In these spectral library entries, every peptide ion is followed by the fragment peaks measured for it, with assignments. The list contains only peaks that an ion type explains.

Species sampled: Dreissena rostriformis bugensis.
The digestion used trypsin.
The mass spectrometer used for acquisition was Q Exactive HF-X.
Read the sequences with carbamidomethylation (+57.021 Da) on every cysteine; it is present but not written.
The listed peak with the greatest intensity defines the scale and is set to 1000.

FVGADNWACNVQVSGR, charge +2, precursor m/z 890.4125
120.081 [423] immonium F
159.091 [109] immonium W
175.119 [152] y1
219.149 [502] a2
228.134 [53] int VQ
230.077 [59] int DN
232.141 [133] y2
247.144 [237] b2
304.165 [269] b3
319.172 [506] y3
343.161 [56] int VGAD
358.134 [57] int GADN
418.240 [242] y4
490.228 [62] b5
529.274 [57] y5-17
546.301 [292] y5
587.249 [95] b6-17
645.373 [122] y6
773.324 [82] b7-17
902.417 [52] y8-17
919.441 [640] y8
973.442 [50] y9-17
990.477 [1000] y9
1176.557 [338] y10
1290.596 [210] y11
1405.621 [184] y12
1476.661 [61] y13
1533.692 [169] y14
Chance of being right: 99%

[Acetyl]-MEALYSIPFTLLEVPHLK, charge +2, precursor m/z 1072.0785
120.081 [19] immonium F
136.075 [21] immonium Y
174.059 [49] b1
185.129 [11] int AL
201.087 [20] int EA
235.119 [81] int PH
245.129 [10] int PF
260.197 [18] y2
298.176 [13] int SIP
303.101 [303] b2
314.171 [11] int EAL
348.201 [18] int PHL
356.126 [15] b3-18
374.138 [1000] b3
397.253 [31] y3
469.211 [12] b4-18
476.296 [24] y4-18
487.222 [538] b4
494.308 [422] y4
572.340 [24] int PFTLL
593.376 [56] y5
650.284 [69] b5
701.390 [78] int PFTLLE
719.304 [63] b6-18
722.420 [31] y6
737.320 [15] b6
832.393 [12] b7-18
835.508 [34] y7
1049.632 [16] y9
1275.754 [11] y11-18
1293.755 [385] y11
1493.869 [42] y13
1494.868 [49] y13+i
1656.932 [23] y14
Chance of being right: 99%